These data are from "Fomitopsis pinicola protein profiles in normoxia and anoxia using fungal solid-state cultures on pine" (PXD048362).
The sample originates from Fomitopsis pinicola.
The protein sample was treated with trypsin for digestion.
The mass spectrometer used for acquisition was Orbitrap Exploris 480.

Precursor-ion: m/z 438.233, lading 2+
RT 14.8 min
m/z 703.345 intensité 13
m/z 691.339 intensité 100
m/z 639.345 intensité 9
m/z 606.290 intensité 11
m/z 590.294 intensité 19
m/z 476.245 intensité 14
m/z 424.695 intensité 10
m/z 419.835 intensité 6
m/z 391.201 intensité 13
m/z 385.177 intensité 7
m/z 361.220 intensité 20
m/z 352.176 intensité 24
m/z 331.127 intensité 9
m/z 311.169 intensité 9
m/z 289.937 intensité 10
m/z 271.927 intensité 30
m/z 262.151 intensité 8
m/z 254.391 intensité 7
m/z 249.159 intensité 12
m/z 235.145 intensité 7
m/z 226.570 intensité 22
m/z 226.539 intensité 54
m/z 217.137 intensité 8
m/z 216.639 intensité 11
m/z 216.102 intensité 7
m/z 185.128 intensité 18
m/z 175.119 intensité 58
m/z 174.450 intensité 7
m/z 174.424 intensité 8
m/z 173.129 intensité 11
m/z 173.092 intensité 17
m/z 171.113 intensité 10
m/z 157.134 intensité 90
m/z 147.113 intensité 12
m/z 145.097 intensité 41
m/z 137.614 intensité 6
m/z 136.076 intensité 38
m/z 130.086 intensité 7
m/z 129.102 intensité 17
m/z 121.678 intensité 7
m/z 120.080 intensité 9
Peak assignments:
y1 +R	175.119
y2 +S	262.151
y3 +V	361.220
y4 +D	476.245
y5 +N	590.294
y6 +T	691.339
b2 +AI	185.128
a2	157.134
internal TND	331.127
Best candidate: AITNDVSR 99%
Calculated mass: 874.4508 Da
Backbone bonds with an ion: 6 of 7
Protein: CDP-diacylglycerol--inositol 3-phosphatidyltransferase (FOMPIDRAFT_1021196, S8FYI4)
Residues: 152-159